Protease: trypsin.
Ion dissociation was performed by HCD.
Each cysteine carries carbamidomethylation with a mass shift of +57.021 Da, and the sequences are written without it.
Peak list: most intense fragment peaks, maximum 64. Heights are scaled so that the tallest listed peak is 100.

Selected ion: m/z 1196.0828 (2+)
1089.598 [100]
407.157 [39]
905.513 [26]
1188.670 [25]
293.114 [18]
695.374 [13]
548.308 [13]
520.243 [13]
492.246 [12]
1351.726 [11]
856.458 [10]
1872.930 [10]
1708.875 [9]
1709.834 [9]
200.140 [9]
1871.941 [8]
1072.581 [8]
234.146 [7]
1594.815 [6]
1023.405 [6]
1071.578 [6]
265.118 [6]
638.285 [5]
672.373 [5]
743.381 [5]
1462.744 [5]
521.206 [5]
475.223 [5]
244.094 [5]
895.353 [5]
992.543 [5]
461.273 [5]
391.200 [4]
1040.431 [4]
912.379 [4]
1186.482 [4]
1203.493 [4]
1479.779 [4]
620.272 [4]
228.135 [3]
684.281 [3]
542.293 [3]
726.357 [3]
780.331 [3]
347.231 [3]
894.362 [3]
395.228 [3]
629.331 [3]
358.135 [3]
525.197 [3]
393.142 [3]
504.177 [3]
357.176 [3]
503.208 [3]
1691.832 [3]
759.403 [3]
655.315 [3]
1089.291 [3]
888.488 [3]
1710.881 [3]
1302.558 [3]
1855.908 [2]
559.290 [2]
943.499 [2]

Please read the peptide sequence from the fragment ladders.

The precursor's neutral mass is 2390.151 Da, given m/z 1196.0828 and charge 2+.

y-ion ladder, read starting at the C-terminus, from H2O plus a proton (19.018):
y2 234.146: +215.128 = a gap consistent with K + S
y3 347.231: +113.085 = L/I
y4 461.273: +114.042 = N
y5 548.308: +87.035 = S
y6 695.374: +147.066 = F
y8 905.513: +210.139 = a gap consistent with L/I + P
y9 992.543: +87.030 = S
y10 1089.598: +97.055 = P
y11 1188.670: +99.072 = V
y12 1351.726: +163.056 = Y
y13 1479.779: +128.053 = Q
y14 1594.815: +115.036 = D
y15 1708.875: +114.060 = N
y16 1871.941: +163.066 = Y
Mass difference, last y ion to MH+: 519.22 = residues left unassigned

b ions, from the N-terminus, starting at a proton (1.007):
b2 293.114: +292.107 = a gap consistent with E + Y
b3 407.157: +114.043 = N
b4 520.243: +113.086 = L/I
b 912.379: +392.136 = residues left unassigned
b 1040.431: +128.052 = Q
b 1203.493: +163.062 = Y
b 1302.558: +99.065 = V

So far the sequence reads [gap 292.107]NLYNDQYVPS[gap 210.139]FSNL[gap 215.128], with masses in place of the unread parts. Mass does not tell L from I, so L stands for either.

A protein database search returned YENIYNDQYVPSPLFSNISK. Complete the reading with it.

- YE: calculated 292.106, observed 292.107
- PL: calculated 210.137, observed 210.139
- SK: calculated 215.127, observed 215.128
Peptide mass: 2390.143 Da (calculated).

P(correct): 99%
Annotated peaks: 200.140 (internal NI-CO), 228.135 (internal NI), 234.146 (y2), 244.094 (internal EN), 265.118 (a2), 293.114 (b2), 347.231 (y3), 357.176 (internal ENI), 358.135 (internal NDQ), 391.200 (internal NIY), 393.142 (internal YND), 395.228 (internal PSPL), 407.157 (b3), 461.273 (y4), 492.246 (a4), 503.208 (b4-NH3), 520.243 (b4), 548.308 (y5), 559.290 (internal PLFSN), 629.331 (internal PSPLFS), 672.373 (internal PLFSNI), 695.374 (y6), 780.331 (b6-NH3), 888.488 (y8-NH3), 894.362 (b7-H2O), 895.353 (b7-NH3), 905.513 (y8), 912.379 (b7), 992.543 (y9), 1023.405 (b8-NH3), 1040.431 (b8), 1071.578 (y10-H2O), 1072.581 (y10-NH3), 1089.598 (y10), 1186.482 (b9-NH3), 1188.670 (y11), 1203.493 (b9), 1302.558 (b10), 1351.726 (y12), 1462.744 (y13-NH3), 1479.779 (y13), 1594.815 (y14), 1691.832 (y15-NH3), 1708.875 (y15), 1871.941 (y16), 1872.930 (y16 isotope)